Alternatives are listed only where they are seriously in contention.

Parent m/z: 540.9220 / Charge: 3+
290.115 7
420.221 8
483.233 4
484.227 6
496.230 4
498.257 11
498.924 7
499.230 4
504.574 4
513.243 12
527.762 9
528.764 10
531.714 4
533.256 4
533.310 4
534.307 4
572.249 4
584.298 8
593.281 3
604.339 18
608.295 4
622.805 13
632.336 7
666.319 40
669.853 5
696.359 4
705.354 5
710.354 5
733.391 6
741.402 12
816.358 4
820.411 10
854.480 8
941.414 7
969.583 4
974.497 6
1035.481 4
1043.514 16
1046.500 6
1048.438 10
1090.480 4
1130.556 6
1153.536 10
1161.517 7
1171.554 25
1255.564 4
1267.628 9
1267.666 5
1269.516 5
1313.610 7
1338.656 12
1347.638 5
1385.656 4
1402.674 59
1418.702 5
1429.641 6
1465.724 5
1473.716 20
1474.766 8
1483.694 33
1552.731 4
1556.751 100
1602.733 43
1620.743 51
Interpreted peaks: 1402.67 (y13); 1620.74 (p); 666.32 (y12(2+)); 1473.72 (y14); 604.34 (y6); 622.81 (y11(2+)); 741.40 (y7); 420.22 (y4); 854.48 (y8); 1313.61 (y12-H2O); 290.12 (b3); 1130.56 (y10); 1385.66 (y13-NH3); 533.31 (y5); 816.36 (b8-CH4SO)
Interpretation: M(+15.99)AASNM(+15.99)ELHALSTGR, high
Modifications: oxidation on M1 and oxidation on M6
Monoisotopic mass: 1619.7396 Da
Intensity explained: 35%
Bonds covered: 10 of 14
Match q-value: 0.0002

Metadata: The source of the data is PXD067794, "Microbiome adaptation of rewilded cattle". The sample was obtained from Bos taurus. The study examines the gut microbiome of a herd of rewilded cattle foraging on forest plants, grasses and seaweeds, using metagenomics, metaproteomics and plant DNA sequencing. Faecal samples from one collection period were analysed by metaproteomics to see which forages are digested and how microbial functions look. Experimental condition: material: feces; setting: rewilded free-ranging herd, forest and coastal foraging; extract: microbial cell protein, in-gel tryptic digest. The proteins were cleaved with trypsin. These spectra were measured on timsTOF Pro.